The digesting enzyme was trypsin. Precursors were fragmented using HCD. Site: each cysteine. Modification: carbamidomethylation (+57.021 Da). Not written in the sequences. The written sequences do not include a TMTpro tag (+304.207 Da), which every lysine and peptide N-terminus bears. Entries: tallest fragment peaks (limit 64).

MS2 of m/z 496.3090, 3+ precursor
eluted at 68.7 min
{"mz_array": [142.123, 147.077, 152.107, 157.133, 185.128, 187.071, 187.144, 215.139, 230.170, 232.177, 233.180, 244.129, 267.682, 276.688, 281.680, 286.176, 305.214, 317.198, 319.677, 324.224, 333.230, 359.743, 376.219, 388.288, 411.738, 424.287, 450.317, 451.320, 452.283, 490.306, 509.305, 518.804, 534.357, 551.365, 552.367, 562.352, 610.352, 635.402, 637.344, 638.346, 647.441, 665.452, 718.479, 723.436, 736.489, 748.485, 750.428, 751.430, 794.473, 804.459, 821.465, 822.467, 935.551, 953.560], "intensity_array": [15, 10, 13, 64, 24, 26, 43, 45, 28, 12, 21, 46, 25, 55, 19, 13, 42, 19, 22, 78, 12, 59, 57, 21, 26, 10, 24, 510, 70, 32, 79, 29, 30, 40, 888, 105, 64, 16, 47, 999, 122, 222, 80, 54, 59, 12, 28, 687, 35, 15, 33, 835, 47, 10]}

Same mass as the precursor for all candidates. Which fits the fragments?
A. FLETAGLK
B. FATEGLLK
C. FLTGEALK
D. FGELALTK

D, peptide FGELALTK.

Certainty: very strong
Labelled peaks: 157.133: internal LA-CO, 185.128: internal LA, 187.071: internal GE, 187.144: internal LT-CO, 215.139: internal LT, 267.682: y2-H2O²⁺, 276.688: y2²⁺, 286.176: internal ALT, 305.214: cleaved tag, 324.224: y3-H2O²⁺, 333.230: y3²⁺, 359.743: y4-H2O²⁺, 424.287: a1, 451.320: y1, 452.283: b1, 490.306: parent-H2O³⁺, 509.305: b2, 534.357: y2-H2O, 552.367: y2, 610.352: a3, 638.346: b3, 647.441: y3-H2O, 665.452: y3, 718.479: y4-H2O, 723.436: a4, 736.489: y4, 751.430: b4, 794.473: a5, 804.459: b5-H2O, 822.467: b5, 935.551: b6